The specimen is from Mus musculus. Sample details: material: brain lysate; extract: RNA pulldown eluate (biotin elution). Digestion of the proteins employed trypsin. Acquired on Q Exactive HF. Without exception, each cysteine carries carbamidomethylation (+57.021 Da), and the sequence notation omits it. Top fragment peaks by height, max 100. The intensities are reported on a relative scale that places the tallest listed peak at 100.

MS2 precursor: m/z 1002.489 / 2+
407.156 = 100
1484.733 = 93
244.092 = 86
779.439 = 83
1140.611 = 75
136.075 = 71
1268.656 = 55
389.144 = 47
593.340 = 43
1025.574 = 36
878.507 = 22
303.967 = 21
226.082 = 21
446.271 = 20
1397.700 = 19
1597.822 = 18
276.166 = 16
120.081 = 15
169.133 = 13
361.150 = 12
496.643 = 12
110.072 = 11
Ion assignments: 276.166 [y2]; 446.271 [y4]; 593.340 [y5]; 779.439 [y7]; 878.507 [y8]; 1025.574 [y9]; 1140.611 [y10]; 1268.656 [y11]; 1397.700 [y12]; 1484.733 [y13]; 1597.822 [y14]; 244.092 [b2]; 407.156 [b3]; 226.082 [b2-18]; 389.144 [b3-18]; 120.081 [imm(F)]; 136.075 [imm(Y)]
Top candidate: ENYLSEQDFVSVFGITR - 99%
Calculated monoisotopic mass: 2002.9636 Da; Matched intensity: 92%; Bond coverage: 12 of 16; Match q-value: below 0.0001; Protein's organism: Mus musculus; Observed mass: 2002.963 Da